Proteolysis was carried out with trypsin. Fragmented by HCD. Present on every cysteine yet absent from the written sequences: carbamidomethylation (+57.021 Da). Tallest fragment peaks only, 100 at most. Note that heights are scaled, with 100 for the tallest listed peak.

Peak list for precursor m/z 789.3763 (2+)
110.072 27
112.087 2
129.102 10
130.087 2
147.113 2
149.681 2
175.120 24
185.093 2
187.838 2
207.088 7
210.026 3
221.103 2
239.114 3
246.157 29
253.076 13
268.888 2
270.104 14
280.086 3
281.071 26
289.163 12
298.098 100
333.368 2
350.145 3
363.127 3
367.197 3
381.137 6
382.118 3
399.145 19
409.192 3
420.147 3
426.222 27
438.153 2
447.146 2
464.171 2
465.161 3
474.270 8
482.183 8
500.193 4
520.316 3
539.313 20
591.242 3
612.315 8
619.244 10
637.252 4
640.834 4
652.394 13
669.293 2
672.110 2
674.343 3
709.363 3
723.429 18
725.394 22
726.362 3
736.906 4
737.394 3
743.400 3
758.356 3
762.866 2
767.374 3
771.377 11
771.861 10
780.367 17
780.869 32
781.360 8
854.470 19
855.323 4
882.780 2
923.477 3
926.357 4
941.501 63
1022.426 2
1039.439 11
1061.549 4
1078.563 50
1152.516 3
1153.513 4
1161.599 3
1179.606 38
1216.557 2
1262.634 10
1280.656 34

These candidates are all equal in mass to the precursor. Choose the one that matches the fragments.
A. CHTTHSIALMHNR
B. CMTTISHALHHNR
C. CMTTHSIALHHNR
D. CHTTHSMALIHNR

Candidate D: CHTTHSMALIHNR. Matched fragment ions of the b and y series: 15 for A, 5 for B, 6 for C and 20 for D.

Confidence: 99%
Labelled peaks:
| m/z | ion |
|---|---|
| 175.120 | y1 |
| 289.163 | y2 |
| 426.222 | y3 |
| 539.313 | y4 |
| 652.394 | y5 |
| 723.429 | y6 |
| 854.470 | y7 |
| 941.501 | y8 |
| 1078.563 | y9 |
| 1179.606 | y10 |
| 1280.656 | y11 |
| 640.834 | y11^2 |
| 709.363 | y12^2 |
| 298.098 | b2 |
| 399.145 | b3 |
| 500.193 | b4 |
| 637.252 | b5 |
| 855.323 | b7 |
| 926.357 | b8 |
| 1039.439 | b9 |
| 409.192 | y3-NH3 |
| 1161.599 | y10-H2O |
| 1262.634 | y11-H2O |
| 280.086 | b2-H2O |
| 381.137 | b3-H2O |
| 482.183 | b4-H2O |
| 619.244 | b5-H2O |
| 270.104 | a2 |
| 780.367 | precursor-H2O^2 |
| 780.869 | precursor-NH3^2 |
| 221.103 | HT-H2O internal |
| 239.114 | HT internal |
| 110.072 | H immonium |
| 112.087 | R-NH3 immonium |